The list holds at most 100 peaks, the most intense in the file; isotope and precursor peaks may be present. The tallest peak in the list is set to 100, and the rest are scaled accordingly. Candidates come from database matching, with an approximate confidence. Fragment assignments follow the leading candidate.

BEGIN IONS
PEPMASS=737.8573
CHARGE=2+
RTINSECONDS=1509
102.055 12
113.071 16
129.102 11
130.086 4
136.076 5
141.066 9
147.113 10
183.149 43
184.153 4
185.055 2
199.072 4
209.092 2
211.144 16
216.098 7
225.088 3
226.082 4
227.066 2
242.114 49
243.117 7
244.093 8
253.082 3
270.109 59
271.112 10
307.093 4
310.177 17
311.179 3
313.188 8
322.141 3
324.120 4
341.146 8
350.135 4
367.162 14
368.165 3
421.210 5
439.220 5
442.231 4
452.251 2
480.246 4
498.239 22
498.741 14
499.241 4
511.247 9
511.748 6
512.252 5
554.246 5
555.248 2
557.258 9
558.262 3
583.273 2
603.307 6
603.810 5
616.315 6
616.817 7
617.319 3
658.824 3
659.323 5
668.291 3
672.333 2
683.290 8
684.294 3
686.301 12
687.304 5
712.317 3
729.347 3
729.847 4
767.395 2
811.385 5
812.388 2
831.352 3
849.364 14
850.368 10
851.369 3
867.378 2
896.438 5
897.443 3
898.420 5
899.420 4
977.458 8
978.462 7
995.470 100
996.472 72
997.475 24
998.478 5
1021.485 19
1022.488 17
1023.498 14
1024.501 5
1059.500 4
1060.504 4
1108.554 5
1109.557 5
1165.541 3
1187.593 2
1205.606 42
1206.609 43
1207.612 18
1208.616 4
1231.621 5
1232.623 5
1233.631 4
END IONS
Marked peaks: E immonium 102.055, a1+ 113.071, y1-H2O+ 129.102, y1-NH3+ 130.086, Y immonium 136.076, b1+ 141.066, y1+ 147.113, internal PI-CO 183.149, internal PI-CO iso1 184.153, internal PI 211.144, a2+ 242.114, a2+ iso1 243.117, b2-NH3+ 253.082, b2+ 270.109, b2+ iso1 271.112, y2+ 310.177, y2+ iso1 311.179, internal PSK 313.188, b3-NH3+ 350.135, b3+ 367.162, b3+ iso1 368.165, y3-H2O+ 421.210, y3+ 439.220, internal PSKE 442.231, a4+ 452.251, b4+ 480.246, y8++ 498.239, y8++ iso1 498.741, y8++ iso2 499.241, y4+ 554.246, y4+ iso1 555.248, internal PSKED 557.258, internal PSKED iso1 558.262, b10++ 583.273, y10++ 603.307, y10++ iso1 603.810, y11-H2O++ 658.824, y11-H2O++ iso1 659.323, y5+ 683.290, y5+ iso1 684.294, internal PSKEDE 686.301, internal PSKEDE iso1 687.304, precursor-NH3++ 729.347, precursor-NH3++ iso1 729.847, y6+ 811.385, y6+ iso1 812.388, y7+ 898.420, y7+ iso1 899.420, y8-H2O+ 977.458, y8-H2O+ iso1 978.462, y8+ 995.470, y8+ iso1 996.472, y8+ iso2 997.475, y8+ iso3 998.478, y9+ 1108.554, y9+ iso1 1109.557, b10+ 1165.541, y10-H2O+ 1187.593, y10+ 1205.606, y10+ iso1 1206.609, y10+ iso2 1207.612, y10+ iso3 1208.616
Best match: [Delta:H(2)C(2)]-NEPIPSKEDEYK
Confidence: more likely than not, 80%
Neutral mass: 1473.700 Da

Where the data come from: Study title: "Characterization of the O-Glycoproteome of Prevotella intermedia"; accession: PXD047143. Source species: Prevotella intermedia ATCC 25611 = DSM 20706. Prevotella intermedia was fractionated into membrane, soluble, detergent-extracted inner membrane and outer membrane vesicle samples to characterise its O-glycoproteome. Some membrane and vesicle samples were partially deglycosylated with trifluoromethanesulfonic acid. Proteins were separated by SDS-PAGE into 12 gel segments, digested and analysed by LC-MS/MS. Proteins were subjected to digestion with trypsin. Instrument used: Orbitrap Fusion Lumos.